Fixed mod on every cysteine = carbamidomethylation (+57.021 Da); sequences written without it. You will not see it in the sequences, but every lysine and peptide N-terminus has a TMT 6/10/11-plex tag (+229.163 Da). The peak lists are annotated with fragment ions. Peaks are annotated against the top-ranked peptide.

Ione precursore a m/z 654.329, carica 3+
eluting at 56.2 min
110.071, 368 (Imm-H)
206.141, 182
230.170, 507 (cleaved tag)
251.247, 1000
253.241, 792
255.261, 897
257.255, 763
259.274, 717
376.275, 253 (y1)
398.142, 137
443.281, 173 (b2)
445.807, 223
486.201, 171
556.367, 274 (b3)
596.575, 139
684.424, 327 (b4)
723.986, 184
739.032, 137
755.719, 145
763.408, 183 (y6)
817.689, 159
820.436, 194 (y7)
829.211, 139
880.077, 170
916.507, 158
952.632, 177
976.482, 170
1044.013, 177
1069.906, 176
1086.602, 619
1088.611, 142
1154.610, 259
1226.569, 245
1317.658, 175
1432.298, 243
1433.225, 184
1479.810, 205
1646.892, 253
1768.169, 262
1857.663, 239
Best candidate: NVLQCCHGGGEGSK
Probability: 0.90
Calculated mass: 1959.9661 Da
Intensity explained: 19%
Backbone bonds with an ion: 6 of 13
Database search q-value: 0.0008
From protein: Dynein heavy chain, axonemal (MGAL_10B017921, A0A8B6F8K2)
Protein positions: 1824-1837
Taxon: Mytilus galloprovincialis
Observed mass: 1959.965 Da
Residues whose order the peaks leave open: N1-V2, C5-H7, G9-S13

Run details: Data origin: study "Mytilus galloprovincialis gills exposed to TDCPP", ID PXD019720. Organism: Mytilus galloprovincialis. The digest was prepared with trypsin. The instrument in this experiment was LTQ Orbitrap Elite.